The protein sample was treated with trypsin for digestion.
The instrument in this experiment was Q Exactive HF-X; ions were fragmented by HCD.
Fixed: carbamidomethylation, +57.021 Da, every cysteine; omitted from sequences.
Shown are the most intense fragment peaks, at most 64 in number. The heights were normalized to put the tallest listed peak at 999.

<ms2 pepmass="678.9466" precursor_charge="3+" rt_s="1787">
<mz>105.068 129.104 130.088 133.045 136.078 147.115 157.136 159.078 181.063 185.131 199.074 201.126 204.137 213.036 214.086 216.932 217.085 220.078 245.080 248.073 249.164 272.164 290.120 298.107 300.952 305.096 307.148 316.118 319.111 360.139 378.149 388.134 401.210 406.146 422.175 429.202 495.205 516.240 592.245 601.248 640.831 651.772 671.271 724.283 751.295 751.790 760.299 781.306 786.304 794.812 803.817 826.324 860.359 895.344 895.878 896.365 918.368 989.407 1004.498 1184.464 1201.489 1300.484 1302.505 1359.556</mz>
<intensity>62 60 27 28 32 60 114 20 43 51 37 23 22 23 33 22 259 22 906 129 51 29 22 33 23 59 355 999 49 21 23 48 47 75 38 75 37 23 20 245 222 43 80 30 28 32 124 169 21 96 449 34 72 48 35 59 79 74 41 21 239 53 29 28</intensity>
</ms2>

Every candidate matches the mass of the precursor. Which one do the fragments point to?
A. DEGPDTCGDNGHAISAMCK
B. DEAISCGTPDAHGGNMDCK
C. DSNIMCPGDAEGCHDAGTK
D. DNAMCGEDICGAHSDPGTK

B, i.e. DEAISCGTPDAHGGNMDCK. Ion matches (b and y): 4 for A, 20 for B, 1 for C and 1 for D.

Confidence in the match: 99%
Fragment annotation:
m/z 147.115: y(1)
m/z 307.148: y(2)
m/z 422.175: y(3)
m/z 724.283: y(6)
m/z 781.306: y(7)
m/z 918.368: y(8)
m/z 989.407: y(9)
m/z 495.205: y(9) 2+
m/z 1201.489: y(11)
m/z 601.248: y(11) 2+
m/z 651.772: y(12) 2+
m/z 1359.556: y(13)
m/z 760.299: y(14) 2+
m/z 803.817: y(15) 2+
m/z 860.359: y(16) 2+
m/z 895.878: y(17) 2+
m/z 245.080: b(2)
m/z 316.118: b(3)
m/z 429.202: b(4)
m/z 516.240: b(5)
m/z 129.104: y(1)-H2O
m/z 130.088: y(1)-NH3
m/z 290.120: y(2)-NH3
m/z 1184.464: y(11)-NH3
m/z 592.245: y(11)-H2O 2+
m/z 751.295: y(14)-H2O 2+
m/z 751.790: y(14)-NH3 2+
m/z 794.812: y(15)-H2O 2+
m/z 298.107: b(3)-H2O
m/z 217.085: a(2)
m/z 401.210: a(4)
m/z 157.136: internal AI-CO
m/z 159.078: internal GT
m/z 185.131: internal AI
m/z 201.126: internal IS
m/z 220.078: internal SC-CO
m/z 248.073: internal SC
m/z 272.164: internal AIS
m/z 305.096: internal SCG
m/z 319.111: internal CGT
m/z 360.139: internal GGNM
m/z 406.146: internal SCGT
m/z 133.045: imm(C(cam))